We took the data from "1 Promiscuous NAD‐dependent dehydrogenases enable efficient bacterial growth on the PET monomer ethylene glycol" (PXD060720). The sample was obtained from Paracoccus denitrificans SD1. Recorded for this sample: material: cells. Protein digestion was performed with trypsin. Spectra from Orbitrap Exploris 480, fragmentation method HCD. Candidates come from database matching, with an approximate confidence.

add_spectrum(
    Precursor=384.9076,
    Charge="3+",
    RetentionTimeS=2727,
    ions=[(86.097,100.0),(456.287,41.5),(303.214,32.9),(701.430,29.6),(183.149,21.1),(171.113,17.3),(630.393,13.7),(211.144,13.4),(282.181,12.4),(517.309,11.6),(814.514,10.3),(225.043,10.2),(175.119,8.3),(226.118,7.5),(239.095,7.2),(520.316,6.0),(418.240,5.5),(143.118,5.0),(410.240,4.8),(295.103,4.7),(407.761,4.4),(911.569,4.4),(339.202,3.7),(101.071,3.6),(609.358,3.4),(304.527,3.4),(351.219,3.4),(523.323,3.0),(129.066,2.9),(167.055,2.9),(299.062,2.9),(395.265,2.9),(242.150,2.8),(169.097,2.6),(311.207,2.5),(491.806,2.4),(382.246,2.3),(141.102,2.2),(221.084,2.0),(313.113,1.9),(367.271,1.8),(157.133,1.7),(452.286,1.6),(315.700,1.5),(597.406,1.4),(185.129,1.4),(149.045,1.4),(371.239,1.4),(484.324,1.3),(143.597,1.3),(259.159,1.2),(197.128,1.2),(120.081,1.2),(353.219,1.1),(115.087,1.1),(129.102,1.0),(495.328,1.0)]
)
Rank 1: IGAPLAIVDKR
Probability correct: 99%
Share of listed intensity explained: 89% | Cleavages seen: 10 of 10 | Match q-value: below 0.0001 | Source protein: Ribose-phosphate pyrophosphokinase (prs, A1B8P5) | Organism: Paracoccus denitrificans | Residues the ladder does not order: none
Peak annotations: 175.12: y1; 303.21: y2; 418.24: y3; 517.31: y4; 259.16: y4(2+); 630.39: y5; 315.70: y5(2+); 701.43: y6; 351.22: y6(2+); 814.51: y7; 407.76: y7(2+); 911.57: y8; 456.29: y8(2+); 304.53: y8(3+); 491.81: y9(2+); 520.32: y10(2+); 171.11: b2; 242.15: b3; 339.20: b4; 452.29: b5; 523.32: b6; 143.60: y2-NH3(2+); 143.12: a2; 311.21: a4; 495.33: a6; 101.07: int GA-CO; 129.07: int GA; 141.10: int AP-CO; 157.13: int LA-CO; 169.10: int AP; 183.15: int PL-CO; 185.13: int LA; 211.14: int PL; 226.12: int GAP; 282.18: int APL; 353.22: int APLA; 395.27: int PLAI; 609.36: int PLAIVD; 86.10: Imm-L/I